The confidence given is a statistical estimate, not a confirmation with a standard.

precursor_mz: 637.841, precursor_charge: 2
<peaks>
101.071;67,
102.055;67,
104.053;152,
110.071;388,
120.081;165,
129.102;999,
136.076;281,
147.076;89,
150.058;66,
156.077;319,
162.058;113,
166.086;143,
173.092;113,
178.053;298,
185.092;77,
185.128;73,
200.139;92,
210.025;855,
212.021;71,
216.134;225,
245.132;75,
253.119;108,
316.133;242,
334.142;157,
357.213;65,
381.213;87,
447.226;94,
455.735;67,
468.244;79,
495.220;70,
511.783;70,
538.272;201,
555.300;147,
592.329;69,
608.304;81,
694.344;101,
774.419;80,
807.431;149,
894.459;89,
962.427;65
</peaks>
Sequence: AKHDELISKSF (0.98)
Formula: C57H91N15O18 | Monoisotopic mass: 1273.6667 Da | Protein match: Protein yippee-like 4 (YPEL4, Q96NS1) | Location: 39-49 | Organism: Homo sapiens | Order taken from the database: A1-K2, H3-L6
Peak annotations: 166.09 [y1 +F] | 253.12 [y2 +S] | 381.21 [y3 +K] | 468.24 [y4 +S] | 538.27 [y9^2+] | 200.14 [b2 +AK] | 694.34 [b6] | 807.43 [b7 +I] | 894.46 [b8 +S] | 511.78 [b9^2+ +K] | 555.30 [b10^2+ +S] | 495.22 [internal-HDEL] | 102.06 [E immonium] | 110.07 [H immonium] | 120.08 [F immonium]

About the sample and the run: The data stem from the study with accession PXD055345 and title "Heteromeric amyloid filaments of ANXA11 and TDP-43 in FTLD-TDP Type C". In terms of species, the sample is from Homo sapiens. The sample: material: prefrontal cortex, sarkosyl-insoluble filament extract; clinical group: FTLD-TDP type C; extract: sarkosyl-insoluble, chymotrypsin digest; fraction: 2. Digestion protease: chymotrypsin. Recorded with HCD fragmentation (instrument: Q Exactive Plus).